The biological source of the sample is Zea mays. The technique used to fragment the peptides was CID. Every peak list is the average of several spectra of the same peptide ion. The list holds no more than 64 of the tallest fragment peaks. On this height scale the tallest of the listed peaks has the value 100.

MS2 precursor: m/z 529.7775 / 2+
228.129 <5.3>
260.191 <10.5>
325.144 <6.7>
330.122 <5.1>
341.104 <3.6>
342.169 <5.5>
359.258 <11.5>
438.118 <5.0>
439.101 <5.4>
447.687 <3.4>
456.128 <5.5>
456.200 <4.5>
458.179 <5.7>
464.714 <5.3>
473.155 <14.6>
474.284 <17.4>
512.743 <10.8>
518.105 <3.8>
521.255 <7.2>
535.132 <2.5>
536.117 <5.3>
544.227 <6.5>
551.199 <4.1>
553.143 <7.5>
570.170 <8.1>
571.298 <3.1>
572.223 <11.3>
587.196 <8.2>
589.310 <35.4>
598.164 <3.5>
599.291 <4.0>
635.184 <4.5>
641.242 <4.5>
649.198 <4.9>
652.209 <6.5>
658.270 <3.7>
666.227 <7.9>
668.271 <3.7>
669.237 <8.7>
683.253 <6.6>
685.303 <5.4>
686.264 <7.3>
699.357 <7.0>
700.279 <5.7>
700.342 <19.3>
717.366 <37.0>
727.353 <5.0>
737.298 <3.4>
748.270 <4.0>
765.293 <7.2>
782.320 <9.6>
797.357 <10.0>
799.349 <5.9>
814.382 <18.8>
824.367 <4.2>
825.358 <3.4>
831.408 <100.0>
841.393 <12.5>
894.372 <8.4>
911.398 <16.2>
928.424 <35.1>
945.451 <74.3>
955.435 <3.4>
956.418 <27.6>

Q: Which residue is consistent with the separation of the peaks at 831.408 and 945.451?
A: The two peaks differ by 114.043; this matches asparagine (N), residue mass 114.043.

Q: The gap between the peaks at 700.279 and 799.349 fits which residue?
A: Delta = 99.070; match: valine (V) (residue mass 99.068).

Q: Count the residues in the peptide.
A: It has 9 residues.

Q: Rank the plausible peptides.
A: LNNQDDVLK (confident)

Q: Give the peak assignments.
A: {"228.129": "b2", "260.191": "y2", "325.144": "b3-NH3", "330.122": "internal-DDV", "342.169": "b3", "359.258": "y3", "458.179": "internal-QDDV", "464.714": "y8-NH3²⁺", "473.155": "internal-NQDD", "474.284": "y4", "521.255": "prec-NH3²⁺", "571.298": "y5-H2O", "589.310": "y5", "683.253": "b6-NH3", "699.357": "y6-H2O", "700.279": "b6", "700.342": "y6-NH3", "717.366": "y6", "782.320": "b7-NH3", "799.349": "b7", "814.382": "y7-NH3", "831.408": "y7", "928.424": "y8-NH3", "945.451": "y8"}

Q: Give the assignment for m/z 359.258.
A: For m/z 359.258, the assignment is y3: the last 3 residues (VLK), charge 1+.